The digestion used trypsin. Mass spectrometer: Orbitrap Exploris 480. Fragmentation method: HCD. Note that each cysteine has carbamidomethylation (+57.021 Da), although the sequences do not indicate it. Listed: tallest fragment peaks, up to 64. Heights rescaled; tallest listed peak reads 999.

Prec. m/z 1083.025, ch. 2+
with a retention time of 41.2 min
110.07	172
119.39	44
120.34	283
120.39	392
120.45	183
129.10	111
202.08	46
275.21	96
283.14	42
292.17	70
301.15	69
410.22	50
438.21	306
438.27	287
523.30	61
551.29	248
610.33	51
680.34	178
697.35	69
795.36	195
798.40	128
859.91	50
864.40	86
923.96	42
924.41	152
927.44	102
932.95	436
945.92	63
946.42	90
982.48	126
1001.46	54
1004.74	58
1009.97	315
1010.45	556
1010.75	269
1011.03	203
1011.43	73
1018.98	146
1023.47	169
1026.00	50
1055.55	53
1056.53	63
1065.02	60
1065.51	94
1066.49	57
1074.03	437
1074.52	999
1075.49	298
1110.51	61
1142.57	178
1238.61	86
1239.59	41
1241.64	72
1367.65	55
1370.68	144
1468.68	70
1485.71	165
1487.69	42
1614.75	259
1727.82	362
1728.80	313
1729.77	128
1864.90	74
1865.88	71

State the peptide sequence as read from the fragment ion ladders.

Converting the precursor at m/z 1083.025 (2+) to neutral mass gives 2164.035 Da.

We read the y series from the C-terminus, starting from water plus a proton (19.018):
y2 275.21: +256.19 = tentatively K + K
y3 438.27: +163.06 = Y
y5 610.33: +172.06 = a gap that may be D + G (this step gives no order)
y6 697.35: +87.02 = S
y7 798.40: +101.05 = T
y8 927.44: +129.04 = E
y9 1055.55: +128.11 = K
y10 1142.57: +87.02 = S
y11 1241.64: +99.07 = V
y12 1370.68: +129.04 = E
y13 1485.71: +115.03 = D
y14 1614.75: +129.04 = E
y15 1727.82: +113.07 = L/I
Interval from the last y ion to the full peptide (MH+): 437.22 = a gap, not read here

Series: b; read from: N-terminus; start: a proton (1.007):
b2 202.08: +201.07 = a gap that may be N + S (this step gives no order)
b3 301.15: +99.07 = V
b4 438.21: +137.06 = H
b5 551.29: +113.08 = L/I
b6 680.34: +129.05 = E
b7 795.36: +115.02 = D
b8 924.41: +129.05 = E
b9 1023.47: +99.06 = V
b10 1110.51: +87.04 = S
b11 1238.61: +128.10 = K
b12 1367.65: +129.04 = E
b13 1468.68: +101.03 = T

Combined: <gap 201.07>VHLEDEVSKETS<gap 172.06>Y<gap 256.19>. These steps give only the mass of each gap. I and L are not distinguished.

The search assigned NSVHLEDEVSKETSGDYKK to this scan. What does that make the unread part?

The gap of 201.07 is NS, calculated 201.075.
The gap of 172.06 is GD, calculated 172.048.
The gap of 256.19 is KK, calculated 256.190.
Whole peptide: calculated 2164.028 Da, measured 2164.035.

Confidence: firm, 99%
Ions assigned: 110.07 immonium H, 129.10 y1-H2O, 202.08 b2, 275.21 y2, 283.14 b3-H2O, 292.17 YK internal, 301.15 b3, 410.22 a4, 438.21 b4, 438.27 y3, 523.30 a5, 551.29 b5, 610.33 y5, 680.34 b6, 697.35 y6, 795.36 b7, 798.40 y7, 864.40 b16++, 923.96 y16-H2O++, 924.41 b8, 927.44 y8, 932.95 y16++, 945.92 b17++, 946.42 b17++ isotope, 982.48 y17++, 1001.46 b18-NH3++, 1009.97 b18++, 1023.47 b9, 1026.00 y18++, 1055.55 y9, 1074.03 parent-H2O++, 1074.52 parent-NH3++, 1110.51 b10, 1142.57 y10, 1238.61 b11, 1241.64 y11, 1367.65 b12, 1370.68 y12, 1468.68 b13, 1485.71 y13, 1614.75 y14, 1727.82 y15, 1864.90 y16